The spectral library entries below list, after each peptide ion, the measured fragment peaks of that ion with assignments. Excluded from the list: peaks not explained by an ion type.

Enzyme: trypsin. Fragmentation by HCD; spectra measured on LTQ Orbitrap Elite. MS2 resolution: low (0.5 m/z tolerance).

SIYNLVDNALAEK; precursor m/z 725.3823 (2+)
129.08   1512 (y1-H2O)
136.05   7070 (immonium Y)
147.06   1575 (y1)
173.13   10000 (a2)
201.11   4351 (b2)
258.15   738 (y2-H2O)
276.12   1664 (y2)
346.15   563 (b3-H2O)
347.18   2686 (y3)
364.12   782 (b3)
443.20   613 (y4-NH3)
460.29   1666 (y4)
478.17   1227 (b4)
531.40   756 (y5)
574.22   814 (b5-NH3)
591.37   1227 (b5)
592.34   542 (b5 M+1)
627.41   714 (y6-H2O)
628.32   1011 (y6-NH3)
645.38   2375 (y6)
760.41   5015 (y7)
761.42   1931 (y7 M+1)
859.53   6494 (y8)
860.46   4146 (y8 M+1)
972.61   3113 (y9)
973.56   2140 (y9 M+1)
1086.64   2032 (y10)
1232.68   1038 (y11-NH3)
1249.66   2070 (y11)
Confidence in the match: 0.99